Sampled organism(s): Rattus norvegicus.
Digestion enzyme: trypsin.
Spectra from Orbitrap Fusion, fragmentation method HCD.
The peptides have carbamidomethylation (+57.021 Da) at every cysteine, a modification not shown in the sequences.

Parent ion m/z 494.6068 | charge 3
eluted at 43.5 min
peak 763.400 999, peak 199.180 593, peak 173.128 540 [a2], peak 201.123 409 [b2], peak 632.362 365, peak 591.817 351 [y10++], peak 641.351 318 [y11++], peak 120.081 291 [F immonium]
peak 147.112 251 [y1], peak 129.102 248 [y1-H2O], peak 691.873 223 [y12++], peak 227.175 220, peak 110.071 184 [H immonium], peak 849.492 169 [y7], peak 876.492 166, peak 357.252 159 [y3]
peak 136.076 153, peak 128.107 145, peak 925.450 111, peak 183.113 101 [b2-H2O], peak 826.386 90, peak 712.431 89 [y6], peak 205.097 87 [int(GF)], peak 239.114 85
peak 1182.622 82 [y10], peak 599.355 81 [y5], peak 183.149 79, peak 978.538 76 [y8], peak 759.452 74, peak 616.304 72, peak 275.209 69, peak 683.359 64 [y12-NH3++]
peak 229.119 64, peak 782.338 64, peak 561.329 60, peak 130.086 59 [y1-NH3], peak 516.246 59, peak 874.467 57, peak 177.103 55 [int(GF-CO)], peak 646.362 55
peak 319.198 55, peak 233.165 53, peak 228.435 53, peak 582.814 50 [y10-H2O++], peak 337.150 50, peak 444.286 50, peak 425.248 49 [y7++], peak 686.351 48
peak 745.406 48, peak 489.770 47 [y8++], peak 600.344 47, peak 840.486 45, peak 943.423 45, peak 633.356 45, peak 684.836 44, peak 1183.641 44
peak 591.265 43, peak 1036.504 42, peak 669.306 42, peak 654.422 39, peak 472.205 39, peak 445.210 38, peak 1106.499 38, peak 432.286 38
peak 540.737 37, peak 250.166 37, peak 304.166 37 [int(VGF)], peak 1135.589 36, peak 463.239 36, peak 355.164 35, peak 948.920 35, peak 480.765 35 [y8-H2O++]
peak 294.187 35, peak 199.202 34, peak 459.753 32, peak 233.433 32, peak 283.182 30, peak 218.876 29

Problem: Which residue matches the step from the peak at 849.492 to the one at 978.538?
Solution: Taking the difference yields 129.046, in agreement with glutamate (E), residue mass 129.043.

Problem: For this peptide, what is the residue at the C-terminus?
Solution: Lysine (K)

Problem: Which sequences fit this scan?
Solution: VTVGFEHLNQPIK
Assignment confidence: high
Also possible: -